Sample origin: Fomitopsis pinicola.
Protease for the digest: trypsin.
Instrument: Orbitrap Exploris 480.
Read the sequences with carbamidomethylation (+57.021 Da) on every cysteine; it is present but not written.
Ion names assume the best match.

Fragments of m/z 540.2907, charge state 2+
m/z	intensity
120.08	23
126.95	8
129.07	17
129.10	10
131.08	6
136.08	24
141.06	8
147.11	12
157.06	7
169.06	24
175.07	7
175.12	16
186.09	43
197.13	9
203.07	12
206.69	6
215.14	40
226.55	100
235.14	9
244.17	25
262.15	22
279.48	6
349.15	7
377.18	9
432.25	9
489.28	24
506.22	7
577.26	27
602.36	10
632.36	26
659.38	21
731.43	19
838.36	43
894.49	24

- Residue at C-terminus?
  K, lysine.

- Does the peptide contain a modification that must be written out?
  No modifications to list.

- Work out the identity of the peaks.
  147.11,y1
244.17,y2
432.25,y4
632.36,y6
731.43,y7
894.49,y8
186.09,b2
349.15,b3
129.10,y1-18
169.06,b2-17
136.08,imm(Y)

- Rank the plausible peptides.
  GQYVSLTSPK
Assignment confidence: 99%

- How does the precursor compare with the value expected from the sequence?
  Since the calculated m/z is 540.2902, the error works out to +0.9 ppm.

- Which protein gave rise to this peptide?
  Activator of Hsp90 ATPase AHSA1-like N-terminal domain-containing protein (FOMPIDRAFT_1125222, S8E1A7, Fomitopsis schrenkii), residues 251 to 260.

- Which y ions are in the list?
  y1, y2, y4, y6, y7 and y8.

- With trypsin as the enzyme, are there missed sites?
  None present.